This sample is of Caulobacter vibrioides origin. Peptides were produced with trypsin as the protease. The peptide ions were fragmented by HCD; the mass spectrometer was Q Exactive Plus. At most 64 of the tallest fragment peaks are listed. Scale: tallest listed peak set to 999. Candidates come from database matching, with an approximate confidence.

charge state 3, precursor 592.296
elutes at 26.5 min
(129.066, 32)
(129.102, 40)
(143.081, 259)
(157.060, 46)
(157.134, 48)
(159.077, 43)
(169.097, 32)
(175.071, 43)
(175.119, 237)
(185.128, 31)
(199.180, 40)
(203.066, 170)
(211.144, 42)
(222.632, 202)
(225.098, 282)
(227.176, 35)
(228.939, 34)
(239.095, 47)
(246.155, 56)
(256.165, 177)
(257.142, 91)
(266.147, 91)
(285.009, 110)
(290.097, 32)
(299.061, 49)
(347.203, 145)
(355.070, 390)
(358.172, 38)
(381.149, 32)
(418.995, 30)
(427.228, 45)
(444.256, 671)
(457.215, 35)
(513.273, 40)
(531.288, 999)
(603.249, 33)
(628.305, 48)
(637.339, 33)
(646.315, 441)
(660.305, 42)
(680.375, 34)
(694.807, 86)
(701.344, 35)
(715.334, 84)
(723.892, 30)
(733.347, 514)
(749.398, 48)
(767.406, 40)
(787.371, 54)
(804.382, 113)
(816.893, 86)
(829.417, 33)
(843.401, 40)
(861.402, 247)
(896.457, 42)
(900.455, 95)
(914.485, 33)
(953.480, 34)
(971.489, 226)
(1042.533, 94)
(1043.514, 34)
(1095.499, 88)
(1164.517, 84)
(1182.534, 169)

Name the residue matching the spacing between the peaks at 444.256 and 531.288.
gap=87.032; residue=serine (S); residue mass=87.032

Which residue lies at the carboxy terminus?
Arginine, written R.

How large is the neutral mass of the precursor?
Multiplying (m/z − 1.00728) by 3 gives a neutral mass of 1773.866 Da.

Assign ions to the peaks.
y1 +R 175.119
y2 +A 246.155
y3 +T 347.203
y4 +P 444.256
y4^2 222.632
y5 +S 531.288
y5^2 266.147
y6 +D 646.315
y7 +S 733.347
y8 +A 804.382
y9 +G 861.402
y11 +SF 1095.499
y12 +S 1182.534
y13^2 +H 660.305
y16^2 +LLS 816.893
b2 +AA 143.081
b3 +L 256.165
b7 680.375
b8 +S 767.406
b9 +F 914.485
b10 +G 971.489
b11 +A 1042.533
y4-NH3 427.228
y5-H2O 513.273
y5-H2O^2 257.142
y6-H2O 628.305
y7-H2O 715.334
y7-H2O^2 358.172
y9-H2O 843.401
y12-H2O 1164.517
y14-H2O^2 694.807
b8-H2O 749.398
b9-H2O 896.457
b10-H2O 953.480
int GA 129.066
int SS-H2O 157.060
int AL-CO 157.134
int AS 159.077
int SS 175.071
int AL 185.128
int LL-CO 199.180
int SD 203.066
int SH 225.098
int LL 227.176
int SDS 290.097

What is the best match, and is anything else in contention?
AALLSHSSFGASDSPTAR
Chance of being right: 99%

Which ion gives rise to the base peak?
The peak at m/z 531.288 is y5: the last 5 residues (SPTAR), charge 1+.